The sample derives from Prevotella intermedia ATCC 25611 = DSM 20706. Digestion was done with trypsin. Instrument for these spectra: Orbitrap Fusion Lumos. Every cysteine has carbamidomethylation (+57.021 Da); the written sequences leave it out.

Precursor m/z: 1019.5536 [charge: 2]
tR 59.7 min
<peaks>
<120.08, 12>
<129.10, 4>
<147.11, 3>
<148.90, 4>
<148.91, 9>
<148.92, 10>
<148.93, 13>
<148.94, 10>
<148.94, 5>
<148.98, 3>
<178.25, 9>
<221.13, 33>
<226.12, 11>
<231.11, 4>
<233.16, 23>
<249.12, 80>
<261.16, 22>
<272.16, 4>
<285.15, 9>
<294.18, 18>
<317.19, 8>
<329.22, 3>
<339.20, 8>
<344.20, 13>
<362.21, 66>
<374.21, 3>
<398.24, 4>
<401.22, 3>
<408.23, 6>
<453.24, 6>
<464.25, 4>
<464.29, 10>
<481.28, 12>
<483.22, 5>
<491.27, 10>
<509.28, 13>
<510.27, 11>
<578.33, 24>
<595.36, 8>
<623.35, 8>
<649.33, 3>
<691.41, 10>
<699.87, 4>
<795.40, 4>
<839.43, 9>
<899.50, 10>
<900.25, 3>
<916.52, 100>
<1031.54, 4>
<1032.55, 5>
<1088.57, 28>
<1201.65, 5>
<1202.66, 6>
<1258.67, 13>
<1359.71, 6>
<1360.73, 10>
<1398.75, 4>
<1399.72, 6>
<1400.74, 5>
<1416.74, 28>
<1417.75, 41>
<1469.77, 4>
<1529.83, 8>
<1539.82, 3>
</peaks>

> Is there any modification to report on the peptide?
No.

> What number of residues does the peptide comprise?
It contains 19 residues.

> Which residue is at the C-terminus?
Lysine [K].

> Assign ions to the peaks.
147.11 -> y1 +K, 294.18 -> y2 +F, 464.29 -> y4 +GI, 578.33 -> y5 +N, 691.41 -> y6 +I, 916.52 -> y8 +PQ, 1031.54 -> y9 +D, 1088.57 -> y10 +G, 1201.65 -> y11 +L, 1258.67 -> y12 +G, 1359.71 -> y13 +T, 1416.74 -> y14 +G, 1529.83 -> y15 +I, 249.12 -> b2 +TF, 362.21 -> b3 +L, 509.28 -> b4 +F, 129.10 -> y1-H2O, 899.50 -> y8-NH3, 1399.72 -> y14-NH3, 699.87 -> y14-H2O++, 231.11 -> b2-H2O, 344.20 -> b3-H2O, 491.27 -> b4-H2O, 221.13 -> a2, 481.28 -> a4, 226.12 -> internal PQ, 233.16 -> internal FL-CO, 261.16 -> internal FL, 272.16 -> internal IGT, 285.15 -> internal ING, 339.20 -> internal PQI, 398.24 -> internal INGI, 408.23 -> internal FLF, 453.24 -> internal PQIN, 623.35 -> internal PQINGI, 120.08 -> immonium F, 1032.55 -> y9 isotope, 1202.66 -> y11 isotope, 1417.75 -> y14 isotope

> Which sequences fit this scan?
TFLFIGTGLGDPQINGIFK
Assignment confidence: near certain, 99%
Competing matches: none

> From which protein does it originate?
SIR2 family protein (CTI18_04455, A0A2G8IB12), residues 201 to 219; number of other genes with the same peptide: 8.

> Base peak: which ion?
That peak, m/z 916.52, is y8: the last 8 residues (PQINGIFK), charge 1+.